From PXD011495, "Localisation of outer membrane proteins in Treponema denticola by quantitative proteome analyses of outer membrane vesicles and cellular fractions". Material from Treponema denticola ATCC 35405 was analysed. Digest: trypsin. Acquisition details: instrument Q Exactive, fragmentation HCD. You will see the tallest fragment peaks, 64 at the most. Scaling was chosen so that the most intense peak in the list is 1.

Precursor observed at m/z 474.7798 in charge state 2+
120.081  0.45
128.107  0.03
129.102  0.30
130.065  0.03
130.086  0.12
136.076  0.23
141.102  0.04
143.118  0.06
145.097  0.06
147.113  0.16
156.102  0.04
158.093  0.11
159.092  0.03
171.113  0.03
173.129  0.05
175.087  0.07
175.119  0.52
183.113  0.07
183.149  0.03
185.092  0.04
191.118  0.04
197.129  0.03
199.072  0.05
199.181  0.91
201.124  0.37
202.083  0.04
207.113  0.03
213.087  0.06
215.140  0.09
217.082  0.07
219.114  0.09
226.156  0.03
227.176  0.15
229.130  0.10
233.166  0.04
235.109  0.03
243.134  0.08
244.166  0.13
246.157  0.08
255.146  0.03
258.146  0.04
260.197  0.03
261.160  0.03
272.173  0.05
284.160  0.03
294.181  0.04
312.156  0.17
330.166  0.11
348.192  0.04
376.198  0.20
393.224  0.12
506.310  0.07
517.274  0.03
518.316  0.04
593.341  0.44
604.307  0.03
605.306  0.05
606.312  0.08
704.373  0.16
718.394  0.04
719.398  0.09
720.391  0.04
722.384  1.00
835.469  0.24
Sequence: IIESIFAR
Confidence in the match: 99%
Elemental formula: C44H73N11O12
Backbone bonds with an ion: 7 of 7
From protein: HAMP domain protein (TDE_2115, Q73KV2)
Protein positions: 1407-1414
Taxon: Treponema denticola
Precursor neutral mass: 947.545 Da
Residues whose order the peaks leave open: none
Ion assignments:
mz,ion
175.119,y1
246.157,y2
393.224,y3
506.310,y4
593.341,y5
722.384,y6
835.469,y7
227.176,b2
158.093,y1-NH3
229.130,y2-NH3
376.198,y3-NH3
704.373,y6-H2O
199.181,a2
173.129,int SI-CO
183.113,int SI-H2O
191.118,int FA-CO
199.072,int ES-H2O
201.124,int SI
215.140,int IE-CO
217.082,int ES
219.114,int FA
233.166,int IF-CO
243.134,int IE
261.160,int IF
312.156,int IES-H2O
330.166,int IES
348.192,int SIF
120.081,immonium F